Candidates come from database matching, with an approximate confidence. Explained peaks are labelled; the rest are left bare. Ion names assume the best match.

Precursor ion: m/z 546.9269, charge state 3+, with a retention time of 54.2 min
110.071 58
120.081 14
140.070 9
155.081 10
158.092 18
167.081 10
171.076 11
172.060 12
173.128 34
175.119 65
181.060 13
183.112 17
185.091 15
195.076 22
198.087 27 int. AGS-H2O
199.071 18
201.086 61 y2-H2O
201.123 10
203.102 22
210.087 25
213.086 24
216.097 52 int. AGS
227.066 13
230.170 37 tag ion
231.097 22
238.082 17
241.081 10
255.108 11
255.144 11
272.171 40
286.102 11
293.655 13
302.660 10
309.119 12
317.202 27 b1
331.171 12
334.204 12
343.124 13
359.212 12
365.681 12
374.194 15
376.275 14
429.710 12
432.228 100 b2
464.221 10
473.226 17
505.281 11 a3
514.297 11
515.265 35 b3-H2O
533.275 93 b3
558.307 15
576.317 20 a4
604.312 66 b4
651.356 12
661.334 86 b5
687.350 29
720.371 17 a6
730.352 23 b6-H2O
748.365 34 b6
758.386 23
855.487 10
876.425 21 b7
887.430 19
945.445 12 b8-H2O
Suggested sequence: (+229.16)-SN(+0.98)TAGSQSQVETEA (0.99)
PTMs: a TMT 6/10/11-plex tag on the N-terminus and deamidation on N2; Chemical formula: C62[13C]4H108N17[15N]O30; Theoretical neutral mass: 1637.7583 Da; Error: +0.3 ppm; Matched intensity: 47%; Bonds covered: 7 of 13; Protein match: Peptidyl-prolyl cis-trans isomerase FKBP4 (FKBP4, Q02790); Protein positions: 446-459

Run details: The sample comes from Homo sapiens. Conditions of this sample: strain: MIA PaCa-2; material: cells. Peptides were produced with trypsin as the protease. Spectra were acquired on Q Exactive.